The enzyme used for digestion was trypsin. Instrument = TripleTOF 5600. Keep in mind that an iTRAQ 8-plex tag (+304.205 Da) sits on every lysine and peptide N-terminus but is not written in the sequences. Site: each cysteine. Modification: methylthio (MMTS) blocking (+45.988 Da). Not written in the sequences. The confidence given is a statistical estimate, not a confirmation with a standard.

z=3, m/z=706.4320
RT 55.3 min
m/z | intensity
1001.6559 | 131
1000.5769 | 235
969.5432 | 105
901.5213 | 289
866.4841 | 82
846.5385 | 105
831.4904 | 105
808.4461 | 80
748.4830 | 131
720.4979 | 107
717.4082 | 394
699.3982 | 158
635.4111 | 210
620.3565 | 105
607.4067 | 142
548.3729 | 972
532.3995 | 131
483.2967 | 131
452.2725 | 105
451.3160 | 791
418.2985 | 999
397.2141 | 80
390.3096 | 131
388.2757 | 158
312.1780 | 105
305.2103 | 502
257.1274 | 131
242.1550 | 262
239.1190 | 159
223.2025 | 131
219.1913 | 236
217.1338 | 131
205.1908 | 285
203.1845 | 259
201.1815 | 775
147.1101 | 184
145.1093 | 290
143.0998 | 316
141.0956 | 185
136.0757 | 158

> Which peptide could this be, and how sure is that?
#1 IPDSIAVIQQLSPK 0.99

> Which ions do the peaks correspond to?
305.2103 = whole tag | 418.2985 = b1 | 451.3160 = y1 | 548.3729 = y2 | 635.4111 = y3 | 699.3982 = b4-H2O | 717.4082 = b4 | 748.4830 = y4 | 901.5213 = b6

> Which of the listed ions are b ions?
b1, b4 and b6.

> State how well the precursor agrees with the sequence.
Taking 706.4312 as the calculated m/z, the error equals +1.2 ppm.

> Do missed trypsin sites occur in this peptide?
The peptide contains none.